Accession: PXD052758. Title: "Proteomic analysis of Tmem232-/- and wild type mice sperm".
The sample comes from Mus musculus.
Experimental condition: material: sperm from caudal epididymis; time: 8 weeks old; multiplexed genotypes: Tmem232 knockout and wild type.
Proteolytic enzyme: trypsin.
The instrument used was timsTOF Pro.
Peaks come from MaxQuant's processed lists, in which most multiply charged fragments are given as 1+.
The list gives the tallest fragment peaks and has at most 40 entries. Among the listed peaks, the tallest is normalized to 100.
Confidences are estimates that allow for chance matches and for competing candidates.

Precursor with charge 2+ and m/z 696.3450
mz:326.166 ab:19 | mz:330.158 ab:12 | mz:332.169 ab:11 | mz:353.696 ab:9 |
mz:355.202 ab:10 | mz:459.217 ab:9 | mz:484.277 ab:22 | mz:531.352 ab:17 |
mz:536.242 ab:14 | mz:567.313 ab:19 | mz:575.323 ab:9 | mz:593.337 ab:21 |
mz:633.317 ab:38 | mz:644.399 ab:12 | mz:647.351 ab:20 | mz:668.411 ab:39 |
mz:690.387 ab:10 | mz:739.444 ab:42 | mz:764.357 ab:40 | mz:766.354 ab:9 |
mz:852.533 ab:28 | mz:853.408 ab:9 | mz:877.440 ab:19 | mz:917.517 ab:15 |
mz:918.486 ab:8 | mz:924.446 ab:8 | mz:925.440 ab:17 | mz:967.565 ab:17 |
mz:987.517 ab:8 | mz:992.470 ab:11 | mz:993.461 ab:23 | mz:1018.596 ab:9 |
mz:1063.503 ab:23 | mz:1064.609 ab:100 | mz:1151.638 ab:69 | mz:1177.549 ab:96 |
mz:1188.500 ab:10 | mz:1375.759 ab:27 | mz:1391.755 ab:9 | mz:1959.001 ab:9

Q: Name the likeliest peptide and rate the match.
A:
1) TLNADLMMFAHK [firm, 99%]

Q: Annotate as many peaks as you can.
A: 633.317: y5+, 764.357: y6+, 877.440: y7+, 992.470: y8+, 1063.503: y9+, 1177.549: y10+

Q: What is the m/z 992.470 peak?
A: m/z 992.470 corresponds to y8+, i.e. the last 8 residues (DLMMFAHK), charge 1+.

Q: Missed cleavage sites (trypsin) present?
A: Count: 0.

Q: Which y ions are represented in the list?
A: y5, y6, y7, y8, y9 and y10.